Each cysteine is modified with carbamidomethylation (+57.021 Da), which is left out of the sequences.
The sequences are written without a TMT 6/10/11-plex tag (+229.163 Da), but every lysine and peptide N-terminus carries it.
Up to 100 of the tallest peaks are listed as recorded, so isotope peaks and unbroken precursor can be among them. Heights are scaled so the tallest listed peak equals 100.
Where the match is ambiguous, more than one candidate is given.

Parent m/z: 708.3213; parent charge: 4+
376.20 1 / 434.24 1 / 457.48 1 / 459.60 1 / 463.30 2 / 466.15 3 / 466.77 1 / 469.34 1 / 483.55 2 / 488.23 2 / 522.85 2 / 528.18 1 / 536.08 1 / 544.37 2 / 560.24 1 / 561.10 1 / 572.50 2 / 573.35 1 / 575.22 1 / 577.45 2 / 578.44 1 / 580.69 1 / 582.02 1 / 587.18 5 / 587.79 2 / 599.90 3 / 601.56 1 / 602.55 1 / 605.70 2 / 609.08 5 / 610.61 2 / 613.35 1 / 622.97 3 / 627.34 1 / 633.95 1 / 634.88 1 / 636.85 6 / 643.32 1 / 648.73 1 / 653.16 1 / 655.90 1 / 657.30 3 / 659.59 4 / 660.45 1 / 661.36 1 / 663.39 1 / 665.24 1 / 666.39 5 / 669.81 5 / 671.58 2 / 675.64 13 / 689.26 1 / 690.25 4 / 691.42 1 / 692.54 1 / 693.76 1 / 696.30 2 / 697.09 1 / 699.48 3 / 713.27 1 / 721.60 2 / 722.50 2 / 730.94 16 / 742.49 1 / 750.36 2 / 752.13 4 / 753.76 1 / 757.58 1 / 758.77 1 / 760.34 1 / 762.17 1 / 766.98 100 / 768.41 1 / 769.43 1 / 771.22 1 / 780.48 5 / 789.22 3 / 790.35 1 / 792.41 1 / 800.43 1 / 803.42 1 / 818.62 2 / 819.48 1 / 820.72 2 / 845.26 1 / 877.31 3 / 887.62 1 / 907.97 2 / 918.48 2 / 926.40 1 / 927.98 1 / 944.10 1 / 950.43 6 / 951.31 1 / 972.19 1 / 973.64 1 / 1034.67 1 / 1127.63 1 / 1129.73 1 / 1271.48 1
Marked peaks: 577.45 y3, 609.08 y8++, 666.39 y9++, 730.94 y10++, 780.48 y11++, 789.22 b5, 636.85 b10-H3PO4++, 675.64 y15-H2O+++ or y15-NH3+++, 578.44 y3 13C, 790.35 b5 13C
Possible peptides:
1. DTDVEEGS(ph)EVEDERPAWNSK: 0.99
Mods: phosphorylation on S8
Elemental formula: C110[13C]8H183N28[15N]2O48P
Theoretical neutral mass: 2829.2748 Da
Precursor error: -6.6 ppm
Intensity explained: 19%
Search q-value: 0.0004
Protein match: Sodium-dependent neutral amino acid transporter B(0)AT2 (SLC6A15, Q9H2J7)
Position in protein: 48-67
Species: Homo sapiens
Neutral mass: 2829.256 Da
Stretches of unproven order: D1-E5, E6-E9, E13-W17, N18-K20

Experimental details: The sample material stems from Homo sapiens. Recorded for this sample: strain: HEK293T; material: cells; extract: phosphopeptide enrichment (Fe-NTA); fraction: 3. The peptides come from proteins digested with trypsin. MS/MS on Orbitrap Fusion Lumos, fragmentation by CID. Fragments were measured at unit resolution, so match them within 0.5 m/z.